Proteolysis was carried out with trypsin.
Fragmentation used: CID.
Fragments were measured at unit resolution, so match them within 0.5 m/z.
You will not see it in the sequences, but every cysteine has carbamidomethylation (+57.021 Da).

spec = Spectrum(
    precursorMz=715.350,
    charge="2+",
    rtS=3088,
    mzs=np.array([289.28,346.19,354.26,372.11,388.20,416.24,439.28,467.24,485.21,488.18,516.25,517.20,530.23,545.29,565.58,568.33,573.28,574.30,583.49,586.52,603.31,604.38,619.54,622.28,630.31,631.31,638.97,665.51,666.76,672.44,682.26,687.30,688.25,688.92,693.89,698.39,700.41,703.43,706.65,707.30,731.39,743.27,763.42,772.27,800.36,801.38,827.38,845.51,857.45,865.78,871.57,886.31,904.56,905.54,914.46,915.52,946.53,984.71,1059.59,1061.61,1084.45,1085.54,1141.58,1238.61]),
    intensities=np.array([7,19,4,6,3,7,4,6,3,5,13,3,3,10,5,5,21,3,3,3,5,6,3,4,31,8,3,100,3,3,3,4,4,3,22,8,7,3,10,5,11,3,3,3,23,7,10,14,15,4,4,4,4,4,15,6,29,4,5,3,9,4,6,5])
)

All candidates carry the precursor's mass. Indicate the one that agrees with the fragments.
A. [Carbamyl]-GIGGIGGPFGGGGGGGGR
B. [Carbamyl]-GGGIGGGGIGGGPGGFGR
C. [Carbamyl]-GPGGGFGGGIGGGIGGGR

The answer is C.

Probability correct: 0.90
Identified fragments:
ion	m/z
y3+	289.28
y4+	346.19
y11+	857.45
y12+	914.46
y13+	1061.61
y17++	665.51
b9+	687.30
b14+	1084.45
b15+	1141.58
a6+	488.18
a7+	545.29
b6+ or y6+	516.25
b7+ or y7+	573.28
y8+ or b8+	630.31
b10+ or y10+	800.36
p-H2O++	706.65
y12+ 13C	915.52
b14+ 13C	1085.54